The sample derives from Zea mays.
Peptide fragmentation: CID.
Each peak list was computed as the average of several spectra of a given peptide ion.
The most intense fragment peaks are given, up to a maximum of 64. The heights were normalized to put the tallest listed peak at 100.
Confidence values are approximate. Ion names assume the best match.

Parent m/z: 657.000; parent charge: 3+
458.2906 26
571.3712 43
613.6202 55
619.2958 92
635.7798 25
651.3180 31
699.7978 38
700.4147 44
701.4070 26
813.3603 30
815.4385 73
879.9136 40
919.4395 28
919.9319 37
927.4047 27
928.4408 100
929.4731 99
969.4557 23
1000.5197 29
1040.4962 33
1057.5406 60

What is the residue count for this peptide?
Peptide length = 18 residues.

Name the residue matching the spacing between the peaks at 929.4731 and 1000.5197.
With a residue mass of 71.0371, alanine (A) matches the gap of 71.0466.

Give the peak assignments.
y17++ = 928.4408; y8 = 929.4731; y17+++ = 619.2958; y7 = 815.4385; y10 = 1057.5406; y6 = 700.4147; y5 = 571.3712; y16++ = 879.9136; b13++ = 699.7978; y17-NH3++ = 919.9319; precursor-NH3+++ = 651.3180; b7 = 813.3603; y9 = 1000.5197; y17-H2O++ = 919.4395; y4 = 458.2906; y6 isotope = 701.4070; b9 = 969.4557

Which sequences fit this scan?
{"LPGFHTC[+57.0215]VGANDELLTPK": "firm"}